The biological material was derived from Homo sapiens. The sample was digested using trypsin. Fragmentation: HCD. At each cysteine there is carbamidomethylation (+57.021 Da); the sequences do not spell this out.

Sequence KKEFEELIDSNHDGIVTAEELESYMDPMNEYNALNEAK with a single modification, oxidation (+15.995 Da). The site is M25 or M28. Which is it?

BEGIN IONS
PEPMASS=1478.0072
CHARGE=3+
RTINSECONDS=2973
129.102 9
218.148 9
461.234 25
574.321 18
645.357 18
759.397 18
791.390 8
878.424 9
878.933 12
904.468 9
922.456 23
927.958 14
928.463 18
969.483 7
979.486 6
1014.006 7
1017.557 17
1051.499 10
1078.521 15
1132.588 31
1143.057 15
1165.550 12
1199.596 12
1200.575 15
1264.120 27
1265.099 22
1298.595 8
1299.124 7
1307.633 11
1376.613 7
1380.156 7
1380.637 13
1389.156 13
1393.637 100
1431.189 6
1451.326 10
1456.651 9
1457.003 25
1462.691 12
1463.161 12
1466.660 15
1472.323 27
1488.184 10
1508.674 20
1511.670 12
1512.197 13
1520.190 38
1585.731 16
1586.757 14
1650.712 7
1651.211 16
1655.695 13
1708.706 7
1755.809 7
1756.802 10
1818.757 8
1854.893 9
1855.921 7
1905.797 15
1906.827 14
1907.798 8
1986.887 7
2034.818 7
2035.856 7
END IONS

The evidence from y12 at 1393.637, y13 at 1508.674 and b26^2 at 1520.190 fits M25 and not M28. The location is M25: KKEFEELIDSNHDGIVTAEELESYM[Oxidation]DPMNEYNALNEAK.

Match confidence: 99%
Peak identities: 1393.637: y12; 1520.190: b26^2; 1132.588: b9; 1264.120: b22^2; 1472.323: precursor-NH3^3; 461.234: y4; 922.456: y8; 1508.674: y13; 574.321: y5; 645.357: y6; 759.397: y7; 928.463: b16^2 isotope; 1017.557: b8; 1651.211: y29^2 isotope; 1585.731: b13; 1078.521: b19^2; 1905.797: y16; 1143.057: b20^2; 927.958: b16^2; 1655.695: y14; 1380.637: b24-NH3^2; 1389.156: b24^2; 1199.596: b21^2; 878.933: b15^2 isotope; 1462.691: b25^2; 1511.670: b26-NH3^2; 1165.550: y10; 1307.633: b23^2; 1051.499: y9; 129.102: b2^2; 904.468: b7; 878.424: b15^2; 218.148: y2; 1854.893: b16; 1818.757: y15; 791.390: b6; 1014.006: b18^2; 1650.712: y29^2; 969.483: b17-H2O^2; 1376.613: y12-NH3; 1755.809: b30^2; 1380.156: b24-H2O^2; 1299.124: b23-NH3^2; 2034.818: y17